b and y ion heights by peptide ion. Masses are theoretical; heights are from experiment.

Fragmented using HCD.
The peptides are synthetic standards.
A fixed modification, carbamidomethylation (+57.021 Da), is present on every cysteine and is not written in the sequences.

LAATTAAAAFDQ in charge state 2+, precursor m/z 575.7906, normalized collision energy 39
147.076 100 y1
185.128 35 b2
256.166 19 b3
262.103 75 y2
357.213 5 b4
409.172 9 y3
458.261 4 b5
480.209 3 y4
529.298 7 b6
551.246 1 y5
600.335 8 b7
671.372 4 b8

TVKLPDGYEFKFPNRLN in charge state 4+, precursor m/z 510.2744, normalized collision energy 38
133.061 14 y1
201.123 14 b2
270.181 9 b5^2
307.174 9 y5^2
329.218 4 b3
402.246 3 y3
442.302 23 b4
444.756 5 y7^2
516.289 6 y4
518.290 7 y8^2
532.932 2 y13^3
582.812 6 y9^2
613.342 100 y5
664.343 3 y10^2
692.854 12 y11^2
711.404 5 b7
750.367 9 y12^2
760.410 50 y6
798.894 20 y13^2
888.505 13 y7
1035.573 6 y8
1164.616 3 y9
1384.701 3 y11

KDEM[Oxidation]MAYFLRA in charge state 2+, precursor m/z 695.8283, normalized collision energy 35
244.129 40 b2
246.156 20 y2
359.240 20 y3
373.172 23 b3
506.309 46 y4
520.207 3 b4
651.305 4 b10^2
669.372 83 y5
722.285 6 b6
740.409 100 y6
871.449 51 y7
885.348 4 b7
1018.485 14 y8
1032.417 3 b8
1147.527 12 y9
1262.554 20 y10